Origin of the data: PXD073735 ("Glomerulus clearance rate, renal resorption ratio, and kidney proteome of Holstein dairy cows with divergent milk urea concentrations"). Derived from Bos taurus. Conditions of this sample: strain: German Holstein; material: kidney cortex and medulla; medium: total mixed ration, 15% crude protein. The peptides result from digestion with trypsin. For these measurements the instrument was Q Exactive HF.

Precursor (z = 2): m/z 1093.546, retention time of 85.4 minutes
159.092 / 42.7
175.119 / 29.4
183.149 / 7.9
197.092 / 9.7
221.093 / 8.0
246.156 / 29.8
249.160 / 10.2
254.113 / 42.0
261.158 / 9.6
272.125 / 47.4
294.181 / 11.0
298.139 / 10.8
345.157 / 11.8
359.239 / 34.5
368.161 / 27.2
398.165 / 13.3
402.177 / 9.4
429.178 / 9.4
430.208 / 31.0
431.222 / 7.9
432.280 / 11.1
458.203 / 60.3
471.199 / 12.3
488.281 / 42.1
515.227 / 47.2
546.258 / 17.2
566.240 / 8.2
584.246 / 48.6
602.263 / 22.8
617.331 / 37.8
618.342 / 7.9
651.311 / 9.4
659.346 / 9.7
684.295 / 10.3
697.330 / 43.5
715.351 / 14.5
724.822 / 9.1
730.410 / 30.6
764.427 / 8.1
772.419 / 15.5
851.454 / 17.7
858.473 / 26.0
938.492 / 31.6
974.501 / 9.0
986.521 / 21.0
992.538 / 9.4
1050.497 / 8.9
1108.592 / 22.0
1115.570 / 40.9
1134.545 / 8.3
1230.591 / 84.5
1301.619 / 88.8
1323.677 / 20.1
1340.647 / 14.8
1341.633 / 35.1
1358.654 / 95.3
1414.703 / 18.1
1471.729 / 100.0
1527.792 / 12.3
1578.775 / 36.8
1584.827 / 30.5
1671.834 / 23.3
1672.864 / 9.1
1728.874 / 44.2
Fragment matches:
175.119 y1 +R
246.156 y2 +A
359.239 y3 +L
488.281 y4 +E
617.331 y5 +E
730.410 y6 +L
858.473 y7 +Q
986.521 y8 +Q
1115.570 y9 +E
1230.591 y10 +D
1358.654 y11 +Q
1471.729 y12 +L
1584.827 y13 +L
1671.834 y14 +S
1728.874 y15 +G
272.125 b3 +[Acetyl]-ATG
458.203 b4 +W
515.227 b5 +G
602.263 b6 +S
715.351 b7 +L
1340.647 y11-H2O
1341.633 y11-NH3
197.092 b2-H2O
254.113 b3-H2O
584.246 b6-H2O
697.330 b7-H2O
430.208 a4
345.157 internal-TGW
402.177 internal-TGWG
159.092 immonium W
Sequence: [Acetyl]-ATGWGSLLQDEQQLEELAR (90%)
Explained intensity: 69% | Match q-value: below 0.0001 | Precursor neutral mass: 2185.077 Da | Stretches of unproven order: A1-G3